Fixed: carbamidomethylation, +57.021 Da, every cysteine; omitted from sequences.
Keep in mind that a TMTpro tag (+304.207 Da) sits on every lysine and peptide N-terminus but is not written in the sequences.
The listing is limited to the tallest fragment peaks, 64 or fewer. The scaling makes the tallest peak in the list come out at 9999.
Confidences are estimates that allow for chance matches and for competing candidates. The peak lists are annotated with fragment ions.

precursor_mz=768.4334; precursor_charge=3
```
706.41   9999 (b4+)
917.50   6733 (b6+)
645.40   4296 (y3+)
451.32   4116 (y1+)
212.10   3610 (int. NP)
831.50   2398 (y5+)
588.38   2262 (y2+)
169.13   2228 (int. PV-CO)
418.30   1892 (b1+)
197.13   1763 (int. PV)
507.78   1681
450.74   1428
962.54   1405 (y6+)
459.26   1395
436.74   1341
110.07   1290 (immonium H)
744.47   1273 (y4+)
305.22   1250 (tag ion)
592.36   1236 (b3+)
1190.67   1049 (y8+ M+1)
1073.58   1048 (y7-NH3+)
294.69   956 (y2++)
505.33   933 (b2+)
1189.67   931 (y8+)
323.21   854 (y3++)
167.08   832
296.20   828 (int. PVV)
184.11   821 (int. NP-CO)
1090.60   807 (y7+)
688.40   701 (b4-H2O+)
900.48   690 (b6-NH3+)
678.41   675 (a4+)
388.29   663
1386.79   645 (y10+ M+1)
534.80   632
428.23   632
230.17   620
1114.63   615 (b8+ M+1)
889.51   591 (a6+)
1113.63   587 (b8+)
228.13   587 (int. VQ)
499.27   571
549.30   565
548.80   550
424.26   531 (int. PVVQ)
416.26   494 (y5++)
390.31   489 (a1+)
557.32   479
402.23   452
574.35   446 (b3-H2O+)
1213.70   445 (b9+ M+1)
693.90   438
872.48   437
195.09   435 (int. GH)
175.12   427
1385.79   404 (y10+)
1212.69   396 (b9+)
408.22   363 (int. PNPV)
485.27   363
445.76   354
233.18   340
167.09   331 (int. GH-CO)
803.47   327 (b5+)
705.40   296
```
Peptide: ISSNPNPVVQMSVGHK with an M+1 precursor
Probability: 90%
Competing matches: none close
Monoisotopic mass: 2301.2760 Da; Share of listed intensity explained: 81%; From protein: Extended synaptotagmin-2 (ESYT2, A0FGR8); Position in protein: 554-569; Taxon: Homo sapiens; Precursor neutral mass: 2302.278 Da (M+1 peak)

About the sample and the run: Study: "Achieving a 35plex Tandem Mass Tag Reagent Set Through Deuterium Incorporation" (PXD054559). The sample was prepared from Homo sapiens. The sample: material: cells. The protease here was trypsin. Ions fragmented via HCD.